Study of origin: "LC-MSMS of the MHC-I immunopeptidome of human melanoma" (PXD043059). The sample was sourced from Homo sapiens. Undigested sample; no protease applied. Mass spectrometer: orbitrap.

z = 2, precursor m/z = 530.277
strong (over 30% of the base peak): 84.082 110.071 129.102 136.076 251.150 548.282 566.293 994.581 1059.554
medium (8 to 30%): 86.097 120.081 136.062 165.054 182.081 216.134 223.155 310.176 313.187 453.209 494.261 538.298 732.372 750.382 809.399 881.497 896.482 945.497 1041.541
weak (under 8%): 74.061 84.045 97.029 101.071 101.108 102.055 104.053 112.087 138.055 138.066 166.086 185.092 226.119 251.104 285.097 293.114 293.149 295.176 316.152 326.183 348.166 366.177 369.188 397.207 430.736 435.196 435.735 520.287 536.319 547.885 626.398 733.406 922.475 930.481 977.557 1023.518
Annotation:
182.08: y1
310.18: y2
397.21: y3
494.26: y4
809.40: y7
251.15: b2
366.18: b3
453.21: b4
566.29: b5
750.38: b7
293.15: y2-NH3
348.17: b3-H2O
435.20: b4-H2O
548.28: b5-H2O
732.37: b7-H2O
430.74: b8-H2O^2
223.16: a2
538.30: a5
185.09: PS internal
216.13: SK internal
295.18: PSK-H2O internal
313.19: PSK internal
316.15: LDS internal
84.08: Imm-K-NH3
86.10: Imm-L/I
101.11: Imm-K
110.07: Imm-H
136.08: Imm-Y
Suggested sequence: HLDSLPSKY
Confidence in the match: 0.99
Chemical formula: C48H74N12O15 | Cleavages seen: 7 of 8 | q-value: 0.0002 | Residues whose order the peaks leave open: H1-L2